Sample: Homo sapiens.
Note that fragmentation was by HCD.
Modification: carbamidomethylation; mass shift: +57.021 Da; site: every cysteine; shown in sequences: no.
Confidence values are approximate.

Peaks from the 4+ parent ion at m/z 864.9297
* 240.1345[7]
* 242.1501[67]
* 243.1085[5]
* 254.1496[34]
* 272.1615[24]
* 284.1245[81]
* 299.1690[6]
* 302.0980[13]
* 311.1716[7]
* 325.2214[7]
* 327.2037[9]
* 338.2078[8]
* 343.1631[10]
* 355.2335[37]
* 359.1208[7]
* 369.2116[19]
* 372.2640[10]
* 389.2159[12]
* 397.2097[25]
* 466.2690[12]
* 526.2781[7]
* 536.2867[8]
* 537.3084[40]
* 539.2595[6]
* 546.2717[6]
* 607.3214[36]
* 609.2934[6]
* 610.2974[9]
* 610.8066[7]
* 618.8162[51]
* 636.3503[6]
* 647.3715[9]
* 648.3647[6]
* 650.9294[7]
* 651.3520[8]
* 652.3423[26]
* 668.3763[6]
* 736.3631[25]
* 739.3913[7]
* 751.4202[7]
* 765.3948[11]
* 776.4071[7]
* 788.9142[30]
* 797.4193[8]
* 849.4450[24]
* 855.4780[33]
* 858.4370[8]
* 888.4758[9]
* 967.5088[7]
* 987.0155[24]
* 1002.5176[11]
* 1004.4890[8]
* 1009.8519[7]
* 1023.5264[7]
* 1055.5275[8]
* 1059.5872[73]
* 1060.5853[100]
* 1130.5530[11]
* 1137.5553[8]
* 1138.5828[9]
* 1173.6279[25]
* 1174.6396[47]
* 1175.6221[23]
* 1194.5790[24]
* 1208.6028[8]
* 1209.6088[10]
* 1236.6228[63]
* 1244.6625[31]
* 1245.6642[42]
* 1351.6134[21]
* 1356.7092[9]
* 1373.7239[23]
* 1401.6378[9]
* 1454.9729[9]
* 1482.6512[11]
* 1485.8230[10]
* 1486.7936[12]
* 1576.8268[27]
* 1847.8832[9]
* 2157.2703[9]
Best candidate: RYLTESYGTGQ[+0.9840]DIDDRIVEANPLLEAFGNAK, probability 0.55; alternatively RYLTESYGTGQDIDDR[+0.9840]IVEANPLLEAFGNAK, probability 0.20; alternatively RYLTESYGTGQDIDDRIVEANPLLEAFGNAK with an M+1 precursor, probability 0.15
Source protein: Unconventional myosin-VI (MYO6, Q9UM54); Species: Homo sapiens
Matched peaks, taking the likeliest candidate:
389.2159	y4
536.2867	y5
607.3214	y6
736.3631	y7
849.4450	y8
1059.5872	y10
1173.6279	y11
1244.6625	y12
1373.7239	y13
1245.6642	y12 13C